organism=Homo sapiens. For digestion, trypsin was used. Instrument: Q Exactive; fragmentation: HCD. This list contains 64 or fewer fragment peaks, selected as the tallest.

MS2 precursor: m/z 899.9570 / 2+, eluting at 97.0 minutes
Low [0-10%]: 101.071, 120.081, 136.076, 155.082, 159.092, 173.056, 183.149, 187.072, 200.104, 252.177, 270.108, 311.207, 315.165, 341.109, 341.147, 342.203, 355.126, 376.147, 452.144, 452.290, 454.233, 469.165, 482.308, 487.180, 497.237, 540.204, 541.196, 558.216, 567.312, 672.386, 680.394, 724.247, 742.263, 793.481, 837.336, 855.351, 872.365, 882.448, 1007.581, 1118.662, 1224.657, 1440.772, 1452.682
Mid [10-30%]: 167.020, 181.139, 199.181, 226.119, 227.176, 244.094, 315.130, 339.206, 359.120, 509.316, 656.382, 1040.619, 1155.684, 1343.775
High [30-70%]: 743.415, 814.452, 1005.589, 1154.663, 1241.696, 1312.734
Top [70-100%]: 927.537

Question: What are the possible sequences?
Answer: GDADQASNILASFGLSAR[+6.0201] - 99%

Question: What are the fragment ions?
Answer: 181.139 (y1), 252.177 (y2), 339.206 (y3), 452.290 (y4), 509.316 (y5), 656.382 (y6), 743.415 (y7), 814.452 (y8), 927.537 (y9), 1040.619 (y10), 1154.663 (y11), 1241.696 (y12), 1312.734 (y13), 173.056 (b2), 244.094 (b3), 359.120 (b4), 487.180 (b5), 558.216 (b6), 341.109 (b4-H2O), 469.165 (b5-H2O), 540.204 (b6-H2O), 742.263 (b8-NH3), 855.351 (b9-NH3), 187.072 (internal DA), 199.181 (internal IL-CO), 200.104 (internal QA), 227.176 (internal IL), 315.130 (internal ADQ), 315.165 (internal SNI), 101.071 (Q immonium), 120.081 (F immonium)